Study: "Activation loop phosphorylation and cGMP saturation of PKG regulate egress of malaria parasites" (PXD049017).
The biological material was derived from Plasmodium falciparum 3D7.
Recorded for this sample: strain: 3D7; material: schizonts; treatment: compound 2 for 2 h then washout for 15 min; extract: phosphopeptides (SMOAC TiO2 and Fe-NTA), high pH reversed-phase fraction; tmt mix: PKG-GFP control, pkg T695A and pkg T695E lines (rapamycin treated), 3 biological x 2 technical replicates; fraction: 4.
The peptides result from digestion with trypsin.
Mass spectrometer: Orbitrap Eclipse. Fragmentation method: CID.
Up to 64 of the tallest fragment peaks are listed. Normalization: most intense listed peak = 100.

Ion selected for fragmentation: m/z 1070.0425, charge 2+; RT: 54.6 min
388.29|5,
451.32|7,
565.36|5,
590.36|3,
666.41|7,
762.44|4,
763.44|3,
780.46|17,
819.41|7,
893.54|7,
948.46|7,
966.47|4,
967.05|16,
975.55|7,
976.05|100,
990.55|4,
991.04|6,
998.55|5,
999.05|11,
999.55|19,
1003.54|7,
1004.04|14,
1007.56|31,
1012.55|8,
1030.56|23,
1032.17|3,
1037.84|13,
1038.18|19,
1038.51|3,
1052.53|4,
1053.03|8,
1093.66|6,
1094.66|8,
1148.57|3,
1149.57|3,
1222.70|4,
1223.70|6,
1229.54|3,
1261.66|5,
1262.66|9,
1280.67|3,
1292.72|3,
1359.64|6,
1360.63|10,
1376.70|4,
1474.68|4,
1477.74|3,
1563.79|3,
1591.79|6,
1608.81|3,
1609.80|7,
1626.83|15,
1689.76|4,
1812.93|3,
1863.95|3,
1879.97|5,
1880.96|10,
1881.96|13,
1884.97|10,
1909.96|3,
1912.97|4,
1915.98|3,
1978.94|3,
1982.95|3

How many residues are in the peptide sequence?
The peptide is 12 residues long.

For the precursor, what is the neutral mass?
2138.070 Da, the result of (m/z minus 1.00728) times 2.

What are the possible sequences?
(+304.21)-REC(+57.02)S(+79.97)ESLINTNK(+304.21), very high, 98%

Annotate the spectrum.
451.32 is y1+; 565.36 is y2+; 590.36 is b2+; 666.41 is y3+; 762.44 is y4-H2O+; 780.46 is y4+; 819.41 is b4-H3PO4+; 893.54 is y5+; 948.46 is b5-H3PO4+; 1093.66 is y7+; 1094.66 is y7+ 13C; 1148.57 is b7-H3PO4+; 1149.57 is b7-H3PO4+ 13C; 1222.70 is y8+; 1261.66 is b8-H3PO4+; 1359.64 is b8+; 1360.63 is b8+ 13C

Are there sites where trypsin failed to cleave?
The number of missed sites is 1: after R1.